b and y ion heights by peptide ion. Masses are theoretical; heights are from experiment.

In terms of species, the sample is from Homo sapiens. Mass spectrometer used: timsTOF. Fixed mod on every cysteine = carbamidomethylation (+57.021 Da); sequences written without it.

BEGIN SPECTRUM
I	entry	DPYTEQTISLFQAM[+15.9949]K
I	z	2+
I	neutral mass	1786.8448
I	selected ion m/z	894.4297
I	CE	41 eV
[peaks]
365.185(999) = y(3)
376.150(214) = b(3)
477.198(357) = b(4)
493.244(363) = y(4)
606.241(482) = b(5)
640.312(529) = y(5)
734.299(541) = b(6)
753.396(399) = y(6)
835.347(773) = b(7)
840.428(280) = y(7)
948.431(268) = b(8)
953.512(785) = y(8)
1054.560(654) = y(9)
1182.619(256) = y(10)
1311.661(285) = y(11)
END SPECTRUM

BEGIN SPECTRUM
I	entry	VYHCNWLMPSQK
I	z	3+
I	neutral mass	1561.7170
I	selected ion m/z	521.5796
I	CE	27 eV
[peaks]
362.203(270) = y(3)
430.679(279) = b(6)(2+)
445.234(495) = y(7)(2+)
459.256(967) = y(4)
590.297(999) = y(5)
650.800(450) = y(10)(2+)
674.271(432) = b(5)
703.381(320) = y(6)
708.813(495) = b(11)(2+)
732.332(621) = y(11)(2+)
860.351(630) = b(6)
973.435(347) = b(7)
1104.475(216) = b(8)
1288.560(283) = b(10)
END SPECTRUM

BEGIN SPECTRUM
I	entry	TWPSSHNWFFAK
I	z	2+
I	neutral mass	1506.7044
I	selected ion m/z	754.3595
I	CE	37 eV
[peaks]
288.134(855) = b(2)
365.218(759) = y(3)
385.187(999) = b(3)
512.287(538) = y(4)
696.310(788) = b(6)
698.366(701) = y(5)
810.353(999) = b(7)
812.409(394) = y(6)
949.468(298) = y(7)
996.432(288) = b(8)
1036.500(394) = y(8)
1123.532(375) = y(9)
1143.501(394) = b(9)
1220.585(932) = y(10)
1290.569(528) = b(10)
1361.606(701) = b(11)
END SPECTRUM